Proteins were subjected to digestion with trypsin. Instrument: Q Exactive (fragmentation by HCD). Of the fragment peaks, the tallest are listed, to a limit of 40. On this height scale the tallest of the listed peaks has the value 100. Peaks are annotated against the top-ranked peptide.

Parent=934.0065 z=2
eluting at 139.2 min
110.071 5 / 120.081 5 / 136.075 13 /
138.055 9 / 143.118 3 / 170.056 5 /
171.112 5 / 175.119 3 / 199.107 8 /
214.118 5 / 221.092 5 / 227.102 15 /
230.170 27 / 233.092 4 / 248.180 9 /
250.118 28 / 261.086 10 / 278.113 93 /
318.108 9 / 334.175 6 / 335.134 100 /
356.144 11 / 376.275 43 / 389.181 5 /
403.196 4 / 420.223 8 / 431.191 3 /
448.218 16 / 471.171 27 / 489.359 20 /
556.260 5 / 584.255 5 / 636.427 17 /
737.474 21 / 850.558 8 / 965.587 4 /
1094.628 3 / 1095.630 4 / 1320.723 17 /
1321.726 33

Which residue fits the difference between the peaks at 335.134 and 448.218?
Gap 113.084: leucine or isoleucine (L/I), residue mass 113.084.

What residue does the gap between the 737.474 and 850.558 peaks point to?
Subtraction gives 113.084, which matches the residue mass of leucine or isoleucine (L/I) (113.084).

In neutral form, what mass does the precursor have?
Result 1865.998 Da; calc: (m/z − 1.00728) × 2.

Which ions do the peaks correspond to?
376.275 [y1] | 489.359 [y2] | 636.427 [y3] | 737.474 [y4] | 850.558 [y5] | 965.587 [y6] | 1094.628 [y7] | 1320.723 [y9] | 278.113 [b2] | 335.134 [b3] | 448.218 [b4] | 261.086 [b2-NH3] | 318.108 [b3-NH3] | 431.191 [b4-NH3] | 250.118 [a2] | 420.223 [a4] | 143.118 [GL-CO internal] | 171.112 [GL internal] | 199.107 [PE-CO internal] | 221.092 [YG internal] | 227.102 [PE internal] | 334.175 [YGL internal] | 356.144 [PEE internal] | 471.171 [PEED internal] | 584.255 [PEEDI internal] | 120.081 [imm(F)] | 136.075 [imm(Y)] | 230.170 [intact tag] | 1095.630 [y7 13C]

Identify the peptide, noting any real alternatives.
* NYGLVPEEDITFIK(tmt): very high